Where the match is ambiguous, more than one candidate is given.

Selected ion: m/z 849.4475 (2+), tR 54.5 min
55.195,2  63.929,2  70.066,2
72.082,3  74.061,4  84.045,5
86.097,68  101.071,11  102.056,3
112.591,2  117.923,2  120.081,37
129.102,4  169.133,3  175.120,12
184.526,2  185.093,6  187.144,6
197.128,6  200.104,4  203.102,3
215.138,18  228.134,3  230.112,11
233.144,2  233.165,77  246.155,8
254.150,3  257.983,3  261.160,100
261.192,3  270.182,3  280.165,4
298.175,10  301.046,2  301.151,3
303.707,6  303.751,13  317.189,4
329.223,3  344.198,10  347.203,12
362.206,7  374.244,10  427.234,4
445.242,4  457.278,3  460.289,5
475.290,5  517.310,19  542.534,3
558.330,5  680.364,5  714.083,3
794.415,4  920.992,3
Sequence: LFLTTQAENYGLTAR, very strong
Precursor error: +1.2 ppm
Matched intensity: 82%
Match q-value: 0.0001
Order not fixed by the main ion series: L1-F2, T5-E8
Peak labels: 74.061 (T immonium); 84.045 (E-H2O immonium); 86.097 (L/I immonium); 101.071 (Q immonium); 102.056 (E immonium); 120.081 (F immonium); 175.120 (y1); 185.093 (TT-H2O internal); 187.144 (LT-CO internal); 197.128 (LT-H2O internal); 200.104 (QA internal); 203.102 (TT internal); 215.138 (LT internal); 230.112 (TQ internal); 233.165 (a2); 246.155 (y2); 261.160 (b2); 301.151 (TQA internal); 344.198 (FLT-H2O internal); 347.203 (y3); 362.206 (FLT internal); 374.244 (b3); 457.278 (b4-H2O); 460.289 (y4); 475.290 (b4); 517.310 (y5); 558.330 (b5-H2O); 680.364 (y6); 794.415 (y7)

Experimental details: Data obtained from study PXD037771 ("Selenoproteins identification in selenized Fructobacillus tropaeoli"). The sample material stems from Fructobacillus tropaeoli. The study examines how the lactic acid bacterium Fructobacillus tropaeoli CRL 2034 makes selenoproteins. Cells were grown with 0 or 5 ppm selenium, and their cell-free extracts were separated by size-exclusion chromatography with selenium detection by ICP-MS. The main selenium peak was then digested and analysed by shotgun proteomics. Conditions of this sample: strain: CRL 2034; material: cell-free extract; medium: MRSf; time: 24 h growth; extract: size-exclusion chromatography selenium peak fraction, trypsin digest. Proteolytic enzyme: trypsin. Measured on Q Exactive HF (HCD).